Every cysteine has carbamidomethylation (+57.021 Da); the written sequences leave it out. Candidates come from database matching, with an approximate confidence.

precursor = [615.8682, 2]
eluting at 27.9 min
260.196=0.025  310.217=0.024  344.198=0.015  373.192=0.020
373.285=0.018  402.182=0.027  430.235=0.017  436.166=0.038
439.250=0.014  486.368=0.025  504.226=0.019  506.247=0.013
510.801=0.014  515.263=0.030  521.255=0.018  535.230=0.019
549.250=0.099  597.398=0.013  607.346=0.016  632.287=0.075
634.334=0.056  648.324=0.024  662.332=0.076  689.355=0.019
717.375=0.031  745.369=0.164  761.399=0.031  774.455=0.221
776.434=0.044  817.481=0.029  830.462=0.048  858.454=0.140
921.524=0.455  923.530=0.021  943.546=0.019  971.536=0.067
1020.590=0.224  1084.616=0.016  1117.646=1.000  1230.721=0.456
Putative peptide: LPVFCQLILK
Confidence: 99%
Lower-ranked matches: n/a
Chemical formula: C59H99N13O13S; Precursor mass error: +1.0 ppm; Explained intensity: 90%; Bonds covered: 8 of 9; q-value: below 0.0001; Source protein: Inverted formin-2 (Inf2, Q0GNC1); Organism: Mus musculus; Residues whose order the peaks leave open: C5-Q6
Peak labels: 260.196 [y2 +LK] | 373.285 [y3 +I] | 486.368 [y4 +L] | 774.455 [y6 +CQ] | 921.524 [y7 +F] | 1020.590 [y8 +V] | 510.801 [y8 2+] | 1117.646 [y9 +P] | 310.217 [b3 +LPV] | 745.369 [b6 +FCQ] | 858.454 [b7 +L] | 971.536 [b8 +I] | 1084.616 [b9 +L] | 597.398 [y5-NH3] | 717.375 [a6] | 830.462 [a7] | 943.546 [a8] | 607.346 [precursor-NH3 2+] | 1230.721 [precursor] | 344.198 [internal PVF] | 402.182 [internal CQL] | 436.166 [internal FCQ] | 504.226 [internal PVFC] | 515.263 [internal CQLI] | 535.230 [internal VFCQ] | 549.250 [internal FCQL] | 632.287 [internal PVFCQ]

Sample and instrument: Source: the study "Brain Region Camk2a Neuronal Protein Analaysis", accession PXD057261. Species: Mus musculus. Sample details: extract: BONCAT-labelled protein enrichment (DBCO beads). Proteins were subjected to digestion with trypsin. The experiment used timsTOF Pro as its mass spectrometer.